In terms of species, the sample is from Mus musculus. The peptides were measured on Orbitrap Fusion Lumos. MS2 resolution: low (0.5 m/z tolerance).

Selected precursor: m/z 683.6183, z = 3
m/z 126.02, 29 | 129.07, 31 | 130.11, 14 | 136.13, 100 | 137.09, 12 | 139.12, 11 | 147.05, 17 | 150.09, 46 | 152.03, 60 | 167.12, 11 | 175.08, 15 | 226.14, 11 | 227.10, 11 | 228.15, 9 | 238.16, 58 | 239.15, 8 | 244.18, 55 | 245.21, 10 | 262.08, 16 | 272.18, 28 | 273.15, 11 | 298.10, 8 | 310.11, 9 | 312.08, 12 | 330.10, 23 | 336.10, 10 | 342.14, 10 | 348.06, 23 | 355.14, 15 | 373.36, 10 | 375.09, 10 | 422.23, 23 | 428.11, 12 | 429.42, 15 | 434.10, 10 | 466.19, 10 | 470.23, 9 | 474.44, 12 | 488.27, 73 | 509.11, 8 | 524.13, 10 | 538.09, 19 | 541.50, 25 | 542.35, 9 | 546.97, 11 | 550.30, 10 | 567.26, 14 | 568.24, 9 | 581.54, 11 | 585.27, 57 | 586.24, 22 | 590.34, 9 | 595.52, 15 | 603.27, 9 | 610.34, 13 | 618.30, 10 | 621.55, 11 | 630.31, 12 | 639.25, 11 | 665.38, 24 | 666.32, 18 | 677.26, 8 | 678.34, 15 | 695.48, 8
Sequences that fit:
#1 S(ph)PAEVKS(ph)PGEAKS(ph)PAEPK	firm, 99%
Mass error: +1.2 ppm
Explained intensity: 20%
Ion assignments: y1-H2O 129.07, y1 147.05, b2-H3PO4 167.12, b3-H3PO4 238.16, y2 244.18, b3 336.10, y3 373.36, b5-H3PO4 466.19, y5 541.50, y5+i 542.35, y6-H3PO4 610.34